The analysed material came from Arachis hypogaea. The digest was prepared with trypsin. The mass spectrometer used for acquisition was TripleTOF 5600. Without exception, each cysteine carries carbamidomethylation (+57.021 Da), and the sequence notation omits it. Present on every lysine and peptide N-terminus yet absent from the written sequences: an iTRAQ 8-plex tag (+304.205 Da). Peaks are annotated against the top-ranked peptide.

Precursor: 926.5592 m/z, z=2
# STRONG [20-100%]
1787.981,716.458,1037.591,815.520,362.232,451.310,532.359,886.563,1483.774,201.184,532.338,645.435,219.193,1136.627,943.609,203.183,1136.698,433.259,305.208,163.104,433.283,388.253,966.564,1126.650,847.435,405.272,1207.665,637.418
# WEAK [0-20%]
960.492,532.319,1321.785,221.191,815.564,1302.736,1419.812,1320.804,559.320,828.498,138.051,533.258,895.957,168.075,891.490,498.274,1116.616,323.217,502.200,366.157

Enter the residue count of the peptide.
Residues: 15.

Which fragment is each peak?
b1	362.232
a2	405.272
y1	451.310
b3	532.338
y3	637.418
b4	645.435
b5	716.458
b6	815.520
b7	886.563
y8	966.564
y9	1037.591
b11-H2O	1126.650
b13	1302.736
y12	1320.804

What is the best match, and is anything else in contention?
GAVLAVAGGGSASVK (99%)